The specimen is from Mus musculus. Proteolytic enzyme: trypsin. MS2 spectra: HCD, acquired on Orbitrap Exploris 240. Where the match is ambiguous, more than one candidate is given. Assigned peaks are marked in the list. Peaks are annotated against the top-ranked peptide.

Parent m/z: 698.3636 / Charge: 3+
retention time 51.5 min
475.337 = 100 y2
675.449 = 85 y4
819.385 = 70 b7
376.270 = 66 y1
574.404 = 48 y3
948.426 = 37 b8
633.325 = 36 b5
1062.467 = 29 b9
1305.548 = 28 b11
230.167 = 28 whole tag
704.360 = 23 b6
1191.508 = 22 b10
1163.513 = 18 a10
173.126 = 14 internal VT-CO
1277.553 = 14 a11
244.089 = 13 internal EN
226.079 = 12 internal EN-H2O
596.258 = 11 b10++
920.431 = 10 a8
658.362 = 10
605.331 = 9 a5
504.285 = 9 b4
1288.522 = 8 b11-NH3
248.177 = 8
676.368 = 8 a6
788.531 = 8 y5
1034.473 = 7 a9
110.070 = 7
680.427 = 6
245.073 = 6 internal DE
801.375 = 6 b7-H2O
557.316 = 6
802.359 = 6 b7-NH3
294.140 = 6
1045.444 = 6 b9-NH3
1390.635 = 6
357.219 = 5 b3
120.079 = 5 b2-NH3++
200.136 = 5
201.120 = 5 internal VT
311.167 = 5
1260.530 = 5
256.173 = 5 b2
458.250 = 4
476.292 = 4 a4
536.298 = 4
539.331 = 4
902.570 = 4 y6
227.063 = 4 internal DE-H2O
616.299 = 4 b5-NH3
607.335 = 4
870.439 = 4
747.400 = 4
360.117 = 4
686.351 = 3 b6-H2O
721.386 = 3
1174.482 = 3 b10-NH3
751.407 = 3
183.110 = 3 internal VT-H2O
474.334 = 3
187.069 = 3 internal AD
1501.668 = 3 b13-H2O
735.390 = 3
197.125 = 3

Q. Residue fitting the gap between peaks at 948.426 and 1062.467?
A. The difference is 114.041, which corresponds to asparagine (N), residue mass 114.043.

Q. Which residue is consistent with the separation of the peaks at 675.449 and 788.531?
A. For a gap of 113.082, the match is leucine or isoleucine (L/I), with residue mass 113.084.

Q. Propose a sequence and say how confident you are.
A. RVTFEADENENITVVK(+229.16) (prob. 0.99)

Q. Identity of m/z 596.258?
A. The peak at m/z 596.258 is the ion b10++, which here means the first 10 residues (RVTFEADENE), charge 2+.